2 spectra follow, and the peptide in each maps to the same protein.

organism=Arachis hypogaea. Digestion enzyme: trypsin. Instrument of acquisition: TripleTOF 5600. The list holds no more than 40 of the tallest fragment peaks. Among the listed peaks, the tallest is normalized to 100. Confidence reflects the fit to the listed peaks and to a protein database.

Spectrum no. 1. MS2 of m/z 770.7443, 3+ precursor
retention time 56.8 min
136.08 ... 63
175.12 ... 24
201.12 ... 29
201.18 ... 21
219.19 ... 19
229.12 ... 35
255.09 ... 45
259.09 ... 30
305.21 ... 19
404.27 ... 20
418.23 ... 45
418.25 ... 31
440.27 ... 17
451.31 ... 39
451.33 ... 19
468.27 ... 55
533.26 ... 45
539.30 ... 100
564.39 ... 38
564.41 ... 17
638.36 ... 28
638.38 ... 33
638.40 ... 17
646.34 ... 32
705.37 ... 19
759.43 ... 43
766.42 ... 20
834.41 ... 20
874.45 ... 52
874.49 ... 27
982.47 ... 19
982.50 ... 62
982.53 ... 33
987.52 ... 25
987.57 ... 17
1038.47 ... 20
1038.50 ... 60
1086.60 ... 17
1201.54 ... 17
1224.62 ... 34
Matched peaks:
immonium Y 136.08
y1 175.12
int DI-CO 201.12
int DI 229.12
cleaved tag 305.21
y4 418.23
a1 440.27
b1 468.27
y5 533.26
b2 539.30
b3 638.38
y6 646.34
y7 759.43
b4 766.42
y8 874.45
b6 982.50
y9 987.52
y10 1086.60
b8 1224.62
Ranked matches:
#1 [iTRAQ8plex]-YAVQTDIEVLDLLDTAAR (0.99)

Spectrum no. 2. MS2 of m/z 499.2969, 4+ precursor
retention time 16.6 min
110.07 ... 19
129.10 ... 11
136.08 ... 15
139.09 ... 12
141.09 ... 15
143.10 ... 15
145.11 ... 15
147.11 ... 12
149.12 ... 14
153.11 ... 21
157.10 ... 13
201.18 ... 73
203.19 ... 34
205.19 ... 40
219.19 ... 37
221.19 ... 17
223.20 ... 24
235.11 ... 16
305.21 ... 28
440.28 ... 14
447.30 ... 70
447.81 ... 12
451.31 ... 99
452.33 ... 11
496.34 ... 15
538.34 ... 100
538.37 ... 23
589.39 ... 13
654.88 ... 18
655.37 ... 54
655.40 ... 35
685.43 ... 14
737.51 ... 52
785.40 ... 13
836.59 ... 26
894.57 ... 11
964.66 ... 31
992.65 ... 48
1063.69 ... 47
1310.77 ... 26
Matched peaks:
int VG 157.10
cleaved tag 305.21
b3++ 447.30
y1 451.31
y2 538.34
b7++ 655.40
y3 685.43
b1 737.51
b2 836.59
a4 964.66
b4 992.65
b5 1063.69
Ranked matches:
#1 [iTRAQ8plex]-K[iTRAQ8plex]VGVAMDFSK[iTRAQ8plex] (0.99)

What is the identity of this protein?
UspA domain-containing protein (Ahy_A04g019444, A0A445DFY6).

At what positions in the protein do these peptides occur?
KVGVAMDFSK (6-15), YAVQTDIEVLDLLDTAAR (75-92).

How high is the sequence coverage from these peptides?
Coverage 17% (28/163 residues).